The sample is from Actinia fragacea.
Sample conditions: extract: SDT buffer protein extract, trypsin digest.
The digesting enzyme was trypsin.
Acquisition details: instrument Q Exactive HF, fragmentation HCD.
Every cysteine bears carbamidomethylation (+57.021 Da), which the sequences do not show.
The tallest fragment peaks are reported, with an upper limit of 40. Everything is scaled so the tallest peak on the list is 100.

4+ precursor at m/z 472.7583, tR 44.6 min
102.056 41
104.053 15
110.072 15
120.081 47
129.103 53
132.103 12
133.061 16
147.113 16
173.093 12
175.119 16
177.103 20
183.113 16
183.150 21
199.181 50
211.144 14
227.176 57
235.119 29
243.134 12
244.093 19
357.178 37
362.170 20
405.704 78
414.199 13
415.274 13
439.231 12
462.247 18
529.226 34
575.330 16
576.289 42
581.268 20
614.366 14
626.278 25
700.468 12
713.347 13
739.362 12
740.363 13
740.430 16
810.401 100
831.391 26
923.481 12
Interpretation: IGNEDPILLIPHHYTR - 0.99
Modifications: none; Molecular formula: C86H134N24O24; Matched intensity: 66%
Marked peaks: y6 = 810.401, y6++ = 405.704, internal IL = 227.176, internal IL-CO = 199.181, y4 = 576.289, imm E = 102.056, y5++ = 357.178, b5 = 529.226, internal PH = 235.119, b6 = 626.278, internal PI-CO = 183.150, internal NE = 244.093, y7++ = 462.247, y1 = 175.119, y9++ = 575.330, imm H = 110.072, internal PI = 211.144, b4 = 414.199, y5 = 713.347, y7 = 923.481, b7 = 739.362, y3 = 439.231